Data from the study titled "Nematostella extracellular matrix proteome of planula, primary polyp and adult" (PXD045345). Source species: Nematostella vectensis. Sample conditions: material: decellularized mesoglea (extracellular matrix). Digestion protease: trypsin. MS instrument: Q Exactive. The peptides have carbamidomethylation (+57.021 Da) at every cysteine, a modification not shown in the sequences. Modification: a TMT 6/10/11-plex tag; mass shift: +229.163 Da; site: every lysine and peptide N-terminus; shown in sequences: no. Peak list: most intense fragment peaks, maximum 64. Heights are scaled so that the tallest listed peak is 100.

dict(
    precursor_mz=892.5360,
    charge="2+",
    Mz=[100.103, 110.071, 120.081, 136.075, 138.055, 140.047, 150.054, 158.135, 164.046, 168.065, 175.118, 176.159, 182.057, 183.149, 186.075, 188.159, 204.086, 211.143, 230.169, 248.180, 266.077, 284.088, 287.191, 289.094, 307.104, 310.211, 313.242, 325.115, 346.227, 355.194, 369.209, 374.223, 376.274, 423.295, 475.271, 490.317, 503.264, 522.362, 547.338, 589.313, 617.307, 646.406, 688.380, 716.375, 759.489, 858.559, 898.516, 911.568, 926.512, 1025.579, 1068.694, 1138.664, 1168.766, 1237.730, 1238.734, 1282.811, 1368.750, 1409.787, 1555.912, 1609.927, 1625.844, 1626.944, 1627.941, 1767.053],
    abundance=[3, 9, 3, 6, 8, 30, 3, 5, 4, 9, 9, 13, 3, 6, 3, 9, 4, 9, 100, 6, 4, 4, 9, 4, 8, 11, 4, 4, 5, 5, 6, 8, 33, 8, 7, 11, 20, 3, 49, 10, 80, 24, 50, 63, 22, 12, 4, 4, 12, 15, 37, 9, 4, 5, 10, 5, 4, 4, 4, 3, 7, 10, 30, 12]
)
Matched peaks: 376.27 = y1, 490.32 = y2, 547.34 = y3, 646.41 = y4, 759.49 = y5, 858.56 = y6, 1068.69 = y8, 287.19 = b1, 374.22 = b2, 503.26 = b3, 617.31 = b4, 716.38 = b5, 926.51 = b7, 1025.58 = b8, 1138.66 = b9, 1237.73 = b10, 346.23 = a2, 475.27 = a3, 589.31 = a4, 688.38 = a5, 898.52 = a7, 183.15 = PI-CO internal, 211.14 = PI internal, 310.21 = VPI internal, 423.30 = PIVL internal, 522.36 = PIVLV internal, 230.17 = intact tag
Interpretation: GSENVPIVLVGNK (99%)
PTMs: only the fixed ones | Elemental formula: C74[13C]8H140N18[15N]2O23 | Calculated monoisotopic mass: 1783.0609 Da | Error: -2.0 ppm | Explained intensity: 70% | Bonds covered: 11 of 12 | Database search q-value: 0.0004 | Protein match: small monomeric GTPase (NEMVEDRAFT_v1g195002, A7SZN4) | Location: 105-117 | Precursor neutral mass: 1783.057 Da | Order not fixed by the main ion series: P6-I7